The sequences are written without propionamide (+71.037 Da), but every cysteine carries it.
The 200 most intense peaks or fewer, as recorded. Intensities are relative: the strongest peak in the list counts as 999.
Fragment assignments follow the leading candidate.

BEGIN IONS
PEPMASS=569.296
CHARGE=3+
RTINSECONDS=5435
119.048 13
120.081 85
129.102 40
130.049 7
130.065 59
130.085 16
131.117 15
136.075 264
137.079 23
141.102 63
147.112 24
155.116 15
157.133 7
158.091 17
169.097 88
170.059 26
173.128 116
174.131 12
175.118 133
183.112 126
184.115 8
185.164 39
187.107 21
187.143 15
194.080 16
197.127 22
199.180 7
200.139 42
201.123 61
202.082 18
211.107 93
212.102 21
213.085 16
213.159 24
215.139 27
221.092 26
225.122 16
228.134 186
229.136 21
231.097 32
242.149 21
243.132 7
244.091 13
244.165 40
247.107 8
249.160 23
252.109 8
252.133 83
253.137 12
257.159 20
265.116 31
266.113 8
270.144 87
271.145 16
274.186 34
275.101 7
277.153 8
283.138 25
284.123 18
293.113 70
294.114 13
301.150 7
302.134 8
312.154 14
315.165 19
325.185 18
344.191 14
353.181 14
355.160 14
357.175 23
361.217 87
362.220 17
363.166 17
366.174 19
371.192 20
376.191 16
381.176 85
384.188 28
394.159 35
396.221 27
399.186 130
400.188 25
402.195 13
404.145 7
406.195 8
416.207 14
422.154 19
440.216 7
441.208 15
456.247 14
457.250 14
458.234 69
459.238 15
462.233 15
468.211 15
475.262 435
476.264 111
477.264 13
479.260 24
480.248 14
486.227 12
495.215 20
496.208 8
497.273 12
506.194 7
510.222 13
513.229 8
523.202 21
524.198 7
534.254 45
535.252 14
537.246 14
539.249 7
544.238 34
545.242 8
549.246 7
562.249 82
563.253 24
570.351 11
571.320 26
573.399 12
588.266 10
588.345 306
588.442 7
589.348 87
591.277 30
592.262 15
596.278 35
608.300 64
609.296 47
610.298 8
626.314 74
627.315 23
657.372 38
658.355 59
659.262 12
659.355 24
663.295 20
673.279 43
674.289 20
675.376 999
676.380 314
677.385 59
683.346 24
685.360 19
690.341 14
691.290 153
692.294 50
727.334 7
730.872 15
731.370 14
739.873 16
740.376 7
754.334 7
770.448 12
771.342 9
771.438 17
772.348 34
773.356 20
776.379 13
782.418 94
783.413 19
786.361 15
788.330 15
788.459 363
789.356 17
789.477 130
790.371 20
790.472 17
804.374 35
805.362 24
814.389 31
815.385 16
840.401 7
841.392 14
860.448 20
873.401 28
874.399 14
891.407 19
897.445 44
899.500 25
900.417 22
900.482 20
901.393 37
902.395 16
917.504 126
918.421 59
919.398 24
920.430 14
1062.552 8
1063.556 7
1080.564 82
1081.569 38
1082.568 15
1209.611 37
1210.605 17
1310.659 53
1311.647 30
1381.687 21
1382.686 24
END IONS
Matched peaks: 136.075 -> immonium Y | 137.079 -> immonium Y isotope | 141.102 -> int. PA-CO | 158.091 -> y1-NH3 | 169.097 -> int. PA | 173.128 -> int. IS-CO | 174.131 -> int. IS-CO isotope | 175.118 -> y1 | 183.112 -> int. IS-H2O | 184.115 -> int. IS-H2O isotope | 187.107 -> int. SV | 200.139 -> a2 | 201.123 -> int. IS | 202.082 -> int. NS | 211.107 -> b2-NH3 | 212.102 -> int. NP | 213.085 -> int. TE-H2O | 215.139 -> int. EI-CO | 225.122 -> int. EI-H2O | 228.134 -> b2 | 229.136 -> b2 isotope | 231.097 -> int. TE | 243.132 -> int. EI | 252.133 -> int. PAT-H2O | 253.137 -> int. PAT-H2O isotope | 257.159 -> y2-NH3 | 265.116 -> int. EY-CO | 270.144 -> int. PAT | 271.145 -> int. PAT isotope | 274.186 -> y2 | 275.101 -> int. EY-H2O | 283.138 -> int. NPA | 284.123 -> int. ATE-H2O | 293.113 -> int. EY | 294.114 -> int. EY isotope | 301.150 -> int. NSV | 302.134 -> int. ATE | 315.165 -> int. SLN | 325.185 -> b3 | 344.191 -> y3-NH3 | 361.217 -> y3 | 362.220 -> y3 isotope | 384.188 -> int. NPAT | 394.159 -> int. TEY | 396.221 -> b4 | 399.186 -> int. PATE | 400.188 -> int. PATE isotope | 402.195 -> int. SLNS | 404.145 -> int. EYE-H2O | 406.195 -> int. YEI | 422.154 -> int. EYE | 457.250 -> y4-H2O | 458.234 -> y4-NH3 | 459.238 -> y4-NH3 isotope | 475.262 -> y4 | 476.264 -> y4 isotope | 477.264 -> y4 2nd isotope | 479.260 -> b5-H2O | 480.248 -> b5-NH3 | 497.273 -> b5 | 523.202 -> int. TEYE | 562.249 -> int. PATEY | 563.253 -> int. PATEY isotope | 571.320 -> y5-NH3 | 588.345 -> y5 | 589.348 -> y5 isotope | 608.300 -> b6-H2O | 626.314 -> b6 | 627.315 -> b6 isotope | 657.372 -> y6-H2O | 658.355 -> y6-NH3 | 659.355 -> y6-NH3 isotope | 675.376 -> y6 | 676.380 -> y6 isotope | 677.385 -> y6 2nd isotope | 691.290 -> int. PATEYE | 692.294 -> int. PATEYE isotope | 730.872 -> y13-H2O^2+ | 731.370 -> y13-H2O^2+ isotope | 739.873 -> y13^2+ | 740.376 -> y13^2+ isotope | 770.448 -> y7-H2O | 771.438 -> y7-NH3 | 772.348 -> b7-NH3 | 773.356 -> b7-NH3 isotope | 788.459 -> y7 | 899.500 -> y8-H2O | 900.482 -> y8-NH3 | 901.393 -> b8-NH3 | 902.395 -> b8-NH3 isotope | 917.504 -> y8 | 918.421 -> b8 | 1062.552 -> y9-H2O | 1063.556 -> y9-H2O isotope | 1080.564 -> y9 | 1081.569 -> y9 isotope | 1082.568 -> y9 2nd isotope | 1209.611 -> y10 | 1210.605 -> y10 isotope | 1310.659 -> y11 | 1381.687 -> y12 | 1382.686 -> y12 isotope
Best candidate: LNPATEYEISLNSVR, probability 99%
Modifications: none; Theoretical neutral mass: 1704.8683 Da; Explained intensity: 75%; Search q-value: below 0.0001; Source protein: Tenascin-R (TNR, Q92752); Location: 923-937; Precursor neutral mass: 1704.866 Da; Order taken from the database: L1-N2

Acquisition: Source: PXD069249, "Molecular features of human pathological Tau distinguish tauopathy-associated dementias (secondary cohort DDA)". Organism: Homo sapiens. Experimental condition: material: brain tissue, Brodmann area 39; extract: sarkosyl-insoluble fraction; clinical group: progressive supranuclear palsy. The digestion used trypsin. Spectra were recorded on Q Exactive HF using HCD fragmentation.